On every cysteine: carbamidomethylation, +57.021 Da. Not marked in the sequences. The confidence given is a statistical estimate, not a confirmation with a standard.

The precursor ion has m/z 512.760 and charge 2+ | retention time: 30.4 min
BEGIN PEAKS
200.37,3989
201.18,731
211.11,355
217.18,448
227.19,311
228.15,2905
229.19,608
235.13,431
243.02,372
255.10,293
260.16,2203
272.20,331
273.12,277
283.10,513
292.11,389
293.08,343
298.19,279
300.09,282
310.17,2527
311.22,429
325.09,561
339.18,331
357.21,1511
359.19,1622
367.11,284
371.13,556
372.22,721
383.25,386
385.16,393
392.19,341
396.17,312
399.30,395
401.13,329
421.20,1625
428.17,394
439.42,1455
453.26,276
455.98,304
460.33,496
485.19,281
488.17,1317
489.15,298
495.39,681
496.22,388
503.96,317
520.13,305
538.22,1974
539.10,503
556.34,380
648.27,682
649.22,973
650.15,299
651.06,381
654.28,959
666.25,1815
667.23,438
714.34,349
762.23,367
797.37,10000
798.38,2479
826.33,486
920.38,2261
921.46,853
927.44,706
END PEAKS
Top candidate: NIMQVEYK (prob. 0.99)
Mods: none | Chemical formula: C45H73N11O14S | Theoretical neutral mass: 1023.5059 Da | Share of listed intensity explained: 54% | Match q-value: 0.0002 | From protein: Carboxy-terminal processing protease CtpA (ctpA, O34666) | Measured neutral mass: 1023.505 Da | Order not shown by the fragments: N1-I2, V5-E6, Y7-K8
Matched peaks:
797.37 y6
200.37 a2
228.15 b2
310.17 y2
798.38 y6 13C
538.22 y4
666.25 y5
421.20 y3-H2O
359.19 b3
649.22 y5-NH3
648.27 y5-H2O
539.10 y4 13C
667.23 y5 13C
292.11 y2-H2O
211.11 b2-NH3
650.15 y5-NH3 13C

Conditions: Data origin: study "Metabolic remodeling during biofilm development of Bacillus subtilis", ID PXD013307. Derived from Bacillus subtilis subsp. subtilis NCIB 3610 = ATCC 6051 = DSM 10. Experimental condition: strain: NCIB 3610; material: pellicle biofilm cells; time: 28 h. The proteins underwent trypsin digestion. MS/MS fragmentation: HCD. Fragment masses are of low resolution, good to about 0.5 m/z.